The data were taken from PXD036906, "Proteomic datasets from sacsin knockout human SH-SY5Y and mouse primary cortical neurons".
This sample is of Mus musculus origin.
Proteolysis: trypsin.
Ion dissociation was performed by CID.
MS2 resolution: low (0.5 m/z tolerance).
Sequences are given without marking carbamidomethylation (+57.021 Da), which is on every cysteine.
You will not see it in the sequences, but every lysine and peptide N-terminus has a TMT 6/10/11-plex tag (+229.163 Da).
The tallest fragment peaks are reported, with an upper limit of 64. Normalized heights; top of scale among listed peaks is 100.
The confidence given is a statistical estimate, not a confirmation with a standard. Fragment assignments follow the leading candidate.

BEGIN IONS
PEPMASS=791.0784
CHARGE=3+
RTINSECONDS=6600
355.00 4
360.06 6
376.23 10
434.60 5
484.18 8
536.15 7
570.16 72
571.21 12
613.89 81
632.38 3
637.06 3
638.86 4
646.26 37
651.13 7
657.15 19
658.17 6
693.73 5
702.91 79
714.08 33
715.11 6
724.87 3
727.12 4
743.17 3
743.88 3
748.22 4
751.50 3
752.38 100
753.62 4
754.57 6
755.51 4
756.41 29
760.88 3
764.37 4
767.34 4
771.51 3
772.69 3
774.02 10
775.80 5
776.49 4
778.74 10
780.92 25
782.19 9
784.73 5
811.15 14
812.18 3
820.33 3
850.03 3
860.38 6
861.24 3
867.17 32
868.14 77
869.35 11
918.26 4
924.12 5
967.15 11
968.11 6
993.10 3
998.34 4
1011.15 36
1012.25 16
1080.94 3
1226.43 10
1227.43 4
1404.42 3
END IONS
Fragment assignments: 376.23: y1 +K, 536.15: y2 +C, 651.13: y3 +D, 811.15: y4 +C, 868.14: y5 +G, 434.60: y5(2+), 967.15: y6 +V, 484.18: y6(2+), 613.89: y8(2+) +FL, 727.12: y10(2+) +PE, 702.91: b11(2+), 752.38: b12(2+) +V, 780.92: b13(2+) +G, 693.73: b11-H2O(2+), 646.26: b4 or b10(2+), 812.18: y4 M+1, 968.11: y6 M+1
Suggested sequence: GVFINTGPEFLVGCDCK (near certain, 99%)
PTMs: only the fixed ones; Mass error: +0.7 ppm; Bond coverage: 8 of 16; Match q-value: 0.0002; Protein match: Histone-lysine N-methyltransferase SETDB1 (Setdb1, O88974); Taxon: Mus musculus